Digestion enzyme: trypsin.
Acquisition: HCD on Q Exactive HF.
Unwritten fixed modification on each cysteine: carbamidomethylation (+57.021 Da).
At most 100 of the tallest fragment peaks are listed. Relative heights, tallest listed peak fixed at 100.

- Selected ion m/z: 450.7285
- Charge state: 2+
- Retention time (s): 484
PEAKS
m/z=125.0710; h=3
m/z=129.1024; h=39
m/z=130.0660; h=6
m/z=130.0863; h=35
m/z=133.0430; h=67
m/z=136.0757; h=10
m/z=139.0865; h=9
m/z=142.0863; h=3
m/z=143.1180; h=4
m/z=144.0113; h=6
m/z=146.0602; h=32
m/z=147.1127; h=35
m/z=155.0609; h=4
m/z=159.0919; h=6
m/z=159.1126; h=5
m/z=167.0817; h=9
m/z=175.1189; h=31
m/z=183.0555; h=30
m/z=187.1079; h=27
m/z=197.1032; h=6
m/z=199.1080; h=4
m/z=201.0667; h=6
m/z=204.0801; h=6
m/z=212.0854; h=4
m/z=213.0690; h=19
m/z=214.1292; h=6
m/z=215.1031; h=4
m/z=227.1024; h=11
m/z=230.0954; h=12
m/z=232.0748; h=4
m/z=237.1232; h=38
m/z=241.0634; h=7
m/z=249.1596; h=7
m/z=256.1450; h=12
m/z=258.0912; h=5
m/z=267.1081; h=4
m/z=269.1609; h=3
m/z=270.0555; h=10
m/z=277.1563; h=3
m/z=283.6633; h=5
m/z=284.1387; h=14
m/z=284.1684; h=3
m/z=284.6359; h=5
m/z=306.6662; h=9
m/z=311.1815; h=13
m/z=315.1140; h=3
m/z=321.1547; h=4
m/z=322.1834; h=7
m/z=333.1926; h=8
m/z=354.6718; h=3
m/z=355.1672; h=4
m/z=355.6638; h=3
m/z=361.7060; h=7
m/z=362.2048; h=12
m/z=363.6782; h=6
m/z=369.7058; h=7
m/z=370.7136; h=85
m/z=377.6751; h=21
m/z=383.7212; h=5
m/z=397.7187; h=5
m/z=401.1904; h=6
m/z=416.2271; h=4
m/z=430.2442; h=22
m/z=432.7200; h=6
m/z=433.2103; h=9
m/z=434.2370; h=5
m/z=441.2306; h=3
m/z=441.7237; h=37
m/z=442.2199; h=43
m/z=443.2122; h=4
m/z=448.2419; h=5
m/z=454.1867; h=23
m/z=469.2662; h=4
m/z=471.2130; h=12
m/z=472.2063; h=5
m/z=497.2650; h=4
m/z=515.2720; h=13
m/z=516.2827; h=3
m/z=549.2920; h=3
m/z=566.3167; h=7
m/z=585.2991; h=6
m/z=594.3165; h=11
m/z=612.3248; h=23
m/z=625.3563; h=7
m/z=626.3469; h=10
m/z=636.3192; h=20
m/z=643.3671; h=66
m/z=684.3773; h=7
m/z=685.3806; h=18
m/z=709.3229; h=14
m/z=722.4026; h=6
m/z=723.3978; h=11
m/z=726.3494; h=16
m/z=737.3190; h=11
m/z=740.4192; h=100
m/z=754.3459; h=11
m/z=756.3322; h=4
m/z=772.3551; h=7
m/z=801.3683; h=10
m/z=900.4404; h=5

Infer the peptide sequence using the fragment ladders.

Precursor record: m/z 450.7285 | charge 2+ | neutral mass 899.442 Da.

Starting from water plus a proton (19.018), the y series reads from the C-terminus:
y1 147.1127: +128.0949 = K
y2 333.1926: +186.0799 = W
y3 430.2442: +97.0516 = P
y5 643.3671: +213.1229 = possibly G + R, or N + V
y6 740.4192: +97.0521 = P
Gap from the last y ion to MH+: 160.03 = C(+57.02)

In the b series, reading runs from the N-terminus and begins at a proton (1.007):
b2 258.0912: +257.0839 = possibly C(+57.02) + P, or E + Q
b3 315.1140: +57.0228 = G
b4 471.2130: +156.0990 = R
b6 754.3459: +283.1329 = possibly P + W
Gap from the last b ion to MH+ - H2O: 128.09 = K

The peptide that matches is CPGRPWK, with a calculated mass of 899.444 Da.

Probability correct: 99%
Fragment matches: 129.1024: y1-H2O, 130.0863: y1-NH3, 133.0430: a1, 147.1127: y1, 159.0919: imm W, 214.1292: internal-GR, 227.1024: b4-H2O 2+, 230.0954: a2, 256.1450: internal-PW-CO, 258.0912: b2, 284.1387: internal-PW, 284.6359: b5 2+, 311.1815: internal-PGR, 315.1140: b3, 322.1834: y5 2+, 333.1926: y2, 370.7136: y6 2+, 377.6751: b6 2+, 430.2442: y3, 441.7237: parent-H2O 2+, 442.2199: parent-NH3 2+, 454.1867: b4-NH3, 471.2130: b4, 497.2650: internal-GRPW, 594.3165: internal-PGRPW, 626.3469: y5-NH3, 643.3671: y5, 723.3978: y6-NH3, 726.3494: a6, 737.3190: b6-NH3, 740.4192: y6, 754.3459: b6